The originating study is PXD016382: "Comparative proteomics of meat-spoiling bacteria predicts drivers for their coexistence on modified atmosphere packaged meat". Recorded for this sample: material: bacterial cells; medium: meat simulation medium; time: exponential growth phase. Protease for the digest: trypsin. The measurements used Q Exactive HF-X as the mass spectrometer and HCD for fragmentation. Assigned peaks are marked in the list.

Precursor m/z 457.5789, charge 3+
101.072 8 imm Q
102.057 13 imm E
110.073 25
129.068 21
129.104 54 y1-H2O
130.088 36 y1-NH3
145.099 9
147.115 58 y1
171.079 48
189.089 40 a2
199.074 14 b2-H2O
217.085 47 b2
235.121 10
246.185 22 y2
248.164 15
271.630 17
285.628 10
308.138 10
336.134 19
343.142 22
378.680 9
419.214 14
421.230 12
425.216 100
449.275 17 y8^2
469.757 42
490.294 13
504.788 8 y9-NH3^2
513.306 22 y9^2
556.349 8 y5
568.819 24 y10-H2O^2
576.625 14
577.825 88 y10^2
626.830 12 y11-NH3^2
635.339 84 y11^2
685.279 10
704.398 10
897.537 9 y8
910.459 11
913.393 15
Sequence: TDEQNARPVNVK 0.99
Modified residues: none
Formula: C56H95N19O21
Theoretical neutral mass: 1369.6950 Da
Error: +14.5 ppm
Share of listed intensity explained: 55%
From protein: DUF4044 domain-containing protein (KII88_03825, A0AB35FYA8)
Position in protein: 2-13
Residues the ladder does not order: N5-R7, P8-N10